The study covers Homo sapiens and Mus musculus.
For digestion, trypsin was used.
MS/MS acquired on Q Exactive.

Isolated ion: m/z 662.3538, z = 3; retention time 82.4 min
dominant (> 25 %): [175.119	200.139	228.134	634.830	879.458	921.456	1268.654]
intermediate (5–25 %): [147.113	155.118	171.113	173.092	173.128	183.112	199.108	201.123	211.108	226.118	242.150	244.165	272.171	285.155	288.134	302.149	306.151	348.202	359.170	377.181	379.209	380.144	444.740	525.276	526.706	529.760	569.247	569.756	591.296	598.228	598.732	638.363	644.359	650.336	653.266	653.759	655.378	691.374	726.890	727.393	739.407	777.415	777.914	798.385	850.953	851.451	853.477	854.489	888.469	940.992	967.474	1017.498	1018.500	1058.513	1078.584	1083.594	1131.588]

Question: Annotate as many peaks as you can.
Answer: 175.119: y1 +R, 921.456: y8, 1058.513: y9 +H, 529.760: y9++, 1268.654: y11 +PL, 634.830: y11++, 691.374: y12++ +I, 726.890: y13++ +A, 777.415: y14++ +T, 850.953: y15++ +F, 879.458: y16++ +G, 228.134: b2 +NL, 285.155: b3 +G, 211.108: b2-NH3, 200.139: a2, 171.113: internal LG, 173.092: internal TA, 348.202: internal PLH, 377.181: internal GFTA, 727.393: y13++ iso1, 777.914: y14++ iso1, 851.451: y15++ iso1

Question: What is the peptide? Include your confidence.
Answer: {"NLGFTAIPLHGQMSQSKR": 0.99}

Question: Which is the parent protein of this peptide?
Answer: Probable ATP-dependent RNA helicase DDX47 (DDX47, Q9H0S4, Homo sapiens), residues 285 to 302 (other genes whose proteins hold it: 1).

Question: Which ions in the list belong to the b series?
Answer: b2 and b3.

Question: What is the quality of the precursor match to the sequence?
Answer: A theoretical m/z of 662.3510 puts the error at +4.2 ppm.